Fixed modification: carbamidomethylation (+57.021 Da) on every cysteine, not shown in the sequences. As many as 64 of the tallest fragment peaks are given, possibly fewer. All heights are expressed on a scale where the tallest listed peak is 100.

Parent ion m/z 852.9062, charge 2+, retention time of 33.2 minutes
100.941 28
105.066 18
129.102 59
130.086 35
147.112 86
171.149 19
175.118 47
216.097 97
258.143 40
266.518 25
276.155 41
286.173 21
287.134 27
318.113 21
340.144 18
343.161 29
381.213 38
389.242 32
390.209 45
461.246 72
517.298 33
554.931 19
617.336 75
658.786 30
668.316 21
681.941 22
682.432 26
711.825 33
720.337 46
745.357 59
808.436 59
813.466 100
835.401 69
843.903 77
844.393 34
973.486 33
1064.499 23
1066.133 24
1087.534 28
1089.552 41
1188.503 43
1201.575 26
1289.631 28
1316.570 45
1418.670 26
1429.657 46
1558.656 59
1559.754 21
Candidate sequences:
#1 SQAEEAGERTEGALEK, confident
PTMs: none
Molecular formula: C68H113N21O30
Error: +1.0 ppm
Share of listed intensity explained: 45%
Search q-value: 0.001
Source protein: NAD(P)-binding domain-containing protein (AXG93_685s1050, A0A176WFE3)
Protein positions: 398-413
Taxon: Marchantia polymorpha
Neutral mass: 1703.798 Da
Peak annotations: 129.102 is y1-H2O | 130.086 is y1-NH3 | 147.112 is y1 | 216.097 is b2 | 258.143 is y2-H2O | 276.155 is y2 | 287.134 is b3 | 389.242 is y3 | 517.298 is y5 | 658.786 is b13++ | 745.357 is y14++ | 843.903 is precursor-H2O++ | 844.393 is precursor-NH3++ | 1089.552 is y10 | 1188.503 is b11 | 1289.631 is y12 | 1316.570 is b13 | 1418.670 is y13 | 1429.657 is b14

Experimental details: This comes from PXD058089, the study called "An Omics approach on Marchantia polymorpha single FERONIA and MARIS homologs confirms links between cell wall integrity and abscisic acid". Organism(s): Marchantia polymorpha. Enzymatic digestion was performed using trypsin. These are HCD spectra acquired on Q Exactive Plus.